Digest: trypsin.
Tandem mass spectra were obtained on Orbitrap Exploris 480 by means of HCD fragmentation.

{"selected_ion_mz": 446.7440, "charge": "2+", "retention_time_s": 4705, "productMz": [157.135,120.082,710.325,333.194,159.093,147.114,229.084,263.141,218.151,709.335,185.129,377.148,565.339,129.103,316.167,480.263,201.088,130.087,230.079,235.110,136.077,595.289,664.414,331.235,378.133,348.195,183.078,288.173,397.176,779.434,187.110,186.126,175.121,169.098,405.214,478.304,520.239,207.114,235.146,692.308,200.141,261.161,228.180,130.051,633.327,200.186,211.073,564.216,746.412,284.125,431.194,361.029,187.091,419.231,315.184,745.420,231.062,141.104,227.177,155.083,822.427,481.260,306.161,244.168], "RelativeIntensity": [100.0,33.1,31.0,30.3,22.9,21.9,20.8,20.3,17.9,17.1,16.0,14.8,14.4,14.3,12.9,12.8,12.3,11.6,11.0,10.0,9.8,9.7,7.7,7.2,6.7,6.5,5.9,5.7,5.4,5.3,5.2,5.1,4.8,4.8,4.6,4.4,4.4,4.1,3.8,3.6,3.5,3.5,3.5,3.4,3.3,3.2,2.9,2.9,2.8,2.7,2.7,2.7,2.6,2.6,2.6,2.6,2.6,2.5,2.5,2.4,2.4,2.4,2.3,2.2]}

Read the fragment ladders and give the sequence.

Neutral precursor mass: 891.473 Da, from m/z 446.7440 at charge 2+.

y-ion ladder, read starting at the C-terminus, from H2O plus a proton (19.018):
y1 147.114: +128.096 = K
y2 218.151: +71.037 = A
y3 331.235: +113.084 = L/I
y4 478.304: +147.069 = F
y5 565.339: +87.035 = S
y6 664.414: +99.075 = V
y7 779.434: +115.020 = D
From the last y ion to the whole peptide (MH+): 113.05 = A with the terminal +42.01

Record: peptide (+42.01)-ADVSFLAK, matched; mass 891.470 Da, calculated. The ladders do not distinguish L from I.

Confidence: fairly confident
Annotation: {"immonium F": 120.08, "y1-H2O+": 129.10, "y1-NH3+": 130.09, "y1+": 147.11, "y2-H2O+": 200.14, "a2+": 201.09, "b2-H2O+": 211.07, "y2+": 218.15, "b2+": 229.08, "y3+": 331.24, "int SFL": 348.20, "b4-H2O+": 397.18, "int SFLA": 419.23, "y4+": 478.30, "y5+": 565.34, "y6+": 664.41, "y7+": 779.43}